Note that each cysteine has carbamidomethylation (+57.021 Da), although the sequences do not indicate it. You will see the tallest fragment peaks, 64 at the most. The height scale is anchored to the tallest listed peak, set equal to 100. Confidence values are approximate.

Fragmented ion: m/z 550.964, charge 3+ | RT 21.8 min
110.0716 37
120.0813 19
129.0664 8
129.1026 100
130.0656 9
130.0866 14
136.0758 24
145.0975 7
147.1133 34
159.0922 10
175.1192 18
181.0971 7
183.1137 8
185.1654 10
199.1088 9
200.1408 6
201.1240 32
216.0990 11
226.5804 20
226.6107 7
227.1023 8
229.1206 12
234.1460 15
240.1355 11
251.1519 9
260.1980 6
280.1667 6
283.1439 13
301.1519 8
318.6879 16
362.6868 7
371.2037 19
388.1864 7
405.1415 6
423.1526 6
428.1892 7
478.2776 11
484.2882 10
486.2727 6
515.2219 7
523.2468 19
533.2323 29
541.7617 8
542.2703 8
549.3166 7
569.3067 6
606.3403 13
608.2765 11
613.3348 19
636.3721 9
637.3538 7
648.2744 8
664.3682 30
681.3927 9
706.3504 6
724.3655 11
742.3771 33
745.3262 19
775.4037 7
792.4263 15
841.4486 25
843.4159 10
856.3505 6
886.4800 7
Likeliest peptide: EPVKDIQVEELHSK - 0.99
Mods: none; Matched intensity: 44%; Precursor neutral mass: 1649.870 Da
Ions assigned: {"y1": 147.1133, "y2": 234.1460, "y3": 371.2037, "y4": 484.2882, "y5": 613.3348, "y6": 742.3771, "y7": 841.4486, "b2": 227.1023, "y1-H2O": 129.1026, "y1-NH3": 130.0866, "y6-H2O": 724.3655, "y6-H2O++": 362.6868, "b6-H2O": 664.3682, "b7-H2O": 792.4263, "a2": 199.1088, "PVKDIQ internal": 681.3927, "immonium H": 110.0716}

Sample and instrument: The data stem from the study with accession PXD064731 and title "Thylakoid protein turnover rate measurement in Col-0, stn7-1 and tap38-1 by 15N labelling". Origin (species): Arabidopsis thaliana. Conditions of this sample: strain: Col-0; genotype: wild type; treatment: 15N metabolic labelling. The sample was digested using trypsin. For these measurements the instrument was Orbitrap Exploris 240 and fragmentation was done by HCD.